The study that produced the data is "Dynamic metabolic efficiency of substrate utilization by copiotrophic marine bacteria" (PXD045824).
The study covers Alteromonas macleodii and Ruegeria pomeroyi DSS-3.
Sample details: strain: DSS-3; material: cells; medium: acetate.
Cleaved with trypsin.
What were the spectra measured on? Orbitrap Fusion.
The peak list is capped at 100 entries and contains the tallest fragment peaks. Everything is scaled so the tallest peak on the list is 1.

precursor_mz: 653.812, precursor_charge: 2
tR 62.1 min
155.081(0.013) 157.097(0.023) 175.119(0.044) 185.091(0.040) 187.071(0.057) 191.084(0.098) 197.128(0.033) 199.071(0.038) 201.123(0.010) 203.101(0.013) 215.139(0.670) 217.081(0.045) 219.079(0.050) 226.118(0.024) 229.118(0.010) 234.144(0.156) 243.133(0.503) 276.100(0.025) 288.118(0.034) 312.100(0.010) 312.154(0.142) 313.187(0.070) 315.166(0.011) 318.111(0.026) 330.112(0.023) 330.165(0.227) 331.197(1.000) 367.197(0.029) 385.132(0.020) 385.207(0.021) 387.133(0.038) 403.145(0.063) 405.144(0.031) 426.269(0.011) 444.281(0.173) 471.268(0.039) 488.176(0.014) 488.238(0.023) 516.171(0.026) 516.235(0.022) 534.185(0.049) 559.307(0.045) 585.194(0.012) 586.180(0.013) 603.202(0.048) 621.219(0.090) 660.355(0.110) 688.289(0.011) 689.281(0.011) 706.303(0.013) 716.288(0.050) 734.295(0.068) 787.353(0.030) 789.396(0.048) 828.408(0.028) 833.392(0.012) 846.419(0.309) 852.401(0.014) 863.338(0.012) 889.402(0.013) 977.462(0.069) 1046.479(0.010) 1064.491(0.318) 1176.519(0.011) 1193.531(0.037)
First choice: LESMGETDIPSK (secure)
Modifications: none | Chemical formula: C54H91N13O22S | Monoisotopic mass: 1305.6122 Da | Explained intensity: 84% | Cleavages seen: 10 of 11 | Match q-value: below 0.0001 | Source protein: Transcriptional repressor NrdR (nrdR, Q5LSL4) | Position in protein: 95-106 | Neutral mass: 1305.609 Da
Ions assigned:
| m/z | ion |
|---|---|
| 157.097 | int. PS-CO |
| 185.091 | int. PS |
| 187.071 | int. GE |
| 191.084 | int. SM-CO |
| 199.071 | int. ES-H2O |
| 201.123 | int. DI-CO |
| 215.139 | a2 |
| 217.081 | int. ES |
| 219.079 | int. SM |
| 229.118 | int. DI |
| 234.144 | y2 |
| 243.133 | b2 |
| 276.100 | int. SMG |
| 288.118 | int. GET |
| 312.154 | b3-H2O |
| 313.187 | y3-H2O |
| 318.111 | int. MGE |
| 330.165 | b3 |
| 331.197 | y3 |
| 403.145 | int. GETD |
| 405.144 | int. ESMG |
| 426.269 | y4-H2O |
| 444.281 | y4 |
| 559.307 | y5 |
| 660.355 | y6 |
| 789.396 | y7 |
| 828.408 | y8-H2O |
| 846.419 | y8 |
| 863.338 | b8 |
| 977.462 | y9 |
| 1046.479 | y10-H2O |
| 1064.491 | y10 |
| 1193.531 | y11 |